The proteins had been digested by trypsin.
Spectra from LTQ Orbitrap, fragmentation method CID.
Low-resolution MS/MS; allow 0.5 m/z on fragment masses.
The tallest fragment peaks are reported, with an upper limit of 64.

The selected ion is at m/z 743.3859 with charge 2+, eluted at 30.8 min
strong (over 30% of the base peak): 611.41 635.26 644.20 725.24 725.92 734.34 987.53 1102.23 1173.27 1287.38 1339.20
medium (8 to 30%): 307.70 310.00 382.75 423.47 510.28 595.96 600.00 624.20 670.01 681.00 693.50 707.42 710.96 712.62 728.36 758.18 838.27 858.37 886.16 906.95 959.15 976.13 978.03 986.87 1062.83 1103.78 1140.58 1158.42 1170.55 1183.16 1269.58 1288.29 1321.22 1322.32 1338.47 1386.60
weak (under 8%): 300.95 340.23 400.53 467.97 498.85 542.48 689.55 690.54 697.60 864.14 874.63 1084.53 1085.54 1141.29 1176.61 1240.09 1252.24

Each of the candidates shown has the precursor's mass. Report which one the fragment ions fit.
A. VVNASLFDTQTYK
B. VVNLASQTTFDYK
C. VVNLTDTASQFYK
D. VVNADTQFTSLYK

D, namely VVNADTQFTSLYK. For the b and y ions, the match counts are 9 for A, 9 for B, 9 for C and 19 for D.

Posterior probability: 99%
Matched peaks: y11+ (1287.38), y9+ (1102.23), y11++ (644.20), y8+ (987.53), y10+ (1173.27), y11-H2O++ (635.26), y5+ (611.41), p-H2O++ (734.34), b12+ (1339.20), y2+ (310.00), b9+ (976.13), b9-NH3+ (959.15), y4+ (510.28), b7+ (728.36), b6+ (600.00), y11+ M+1 (1288.29), y6+ (758.18), y7+ (886.16), b12-NH3+ (1322.32), y12+ (1386.60), b11-H2O+ (1158.42), y9-H2O++ (542.48), b5+ (498.85), b11+ (1176.61)